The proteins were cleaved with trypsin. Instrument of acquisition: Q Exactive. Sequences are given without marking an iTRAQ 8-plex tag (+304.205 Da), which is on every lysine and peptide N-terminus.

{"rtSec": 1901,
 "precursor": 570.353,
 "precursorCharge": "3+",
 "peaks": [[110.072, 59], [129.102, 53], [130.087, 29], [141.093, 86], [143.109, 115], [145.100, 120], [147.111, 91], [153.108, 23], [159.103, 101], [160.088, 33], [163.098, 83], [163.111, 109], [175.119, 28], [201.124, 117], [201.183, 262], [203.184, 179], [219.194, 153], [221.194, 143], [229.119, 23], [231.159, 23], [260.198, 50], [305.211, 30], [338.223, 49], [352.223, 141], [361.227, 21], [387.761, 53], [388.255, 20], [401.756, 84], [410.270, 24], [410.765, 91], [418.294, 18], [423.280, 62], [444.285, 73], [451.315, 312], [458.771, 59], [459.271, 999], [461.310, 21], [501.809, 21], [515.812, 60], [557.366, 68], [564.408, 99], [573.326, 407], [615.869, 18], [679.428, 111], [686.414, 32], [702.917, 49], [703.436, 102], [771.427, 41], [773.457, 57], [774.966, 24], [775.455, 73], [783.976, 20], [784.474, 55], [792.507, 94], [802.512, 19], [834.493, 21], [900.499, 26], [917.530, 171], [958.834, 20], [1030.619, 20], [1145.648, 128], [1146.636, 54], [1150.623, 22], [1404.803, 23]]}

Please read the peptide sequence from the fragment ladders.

A precursor at m/z 570.353 with charge 3+ means a neutral mass of 1708.037 Da.

y series (read from the C-terminus; start 19.018, water plus a proton):
y1 451.315: +432.297 = K(+304.21)
y2 564.408: +113.093 = L/I
y3 679.428: +115.020 = D
y4 792.507: +113.079 = L/I
Remaining mass between the last y ion and MH+: 916.54 = an unassigned stretch

b ions read from the N-terminal end; the starting point is a proton (1.007):
b1 461.310: +460.303 = R with the terminal +304.21
b3 703.436: +242.126 = possibly E + L/I
b4 802.512: +99.076 = V
b5 917.530: +115.018 = D
b6 1030.619: +113.089 = L/I
b7 1145.648: +115.029 = D
Last b -> MH+ - H2O (whole peptide): 545.39 = possibly K(+304.21) + L/I

Sequence with mass gaps: R<242.126>VDLDLK. Read L as L or I.

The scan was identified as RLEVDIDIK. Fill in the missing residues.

Gap 242.126 -> LE (242.127)
Whole peptide: calculated 1708.034 Da, measured 1708.037.

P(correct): 0.99
Fragment assignments: 451.315 -> y1 | 564.408 -> y2 | 679.428 -> y3 | 792.507 -> y4 | 461.310 -> b1 | 231.159 -> b1^2+ | 703.436 -> b3 | 352.223 -> b3^2+ | 802.512 -> b4 | 401.756 -> b4^2+ | 917.530 -> b5 | 459.271 -> b5^2+ | 1030.619 -> b6 | 515.812 -> b6^2+ | 1145.648 -> b7 | 573.326 -> b7^2+ | 615.869 -> y8-18^2+ | 557.366 -> b2-17 | 686.414 -> b3-17 | 900.499 -> b5-17 | 201.124 -> EV-28 internal | 229.119 -> EV internal | 305.211 -> whole tag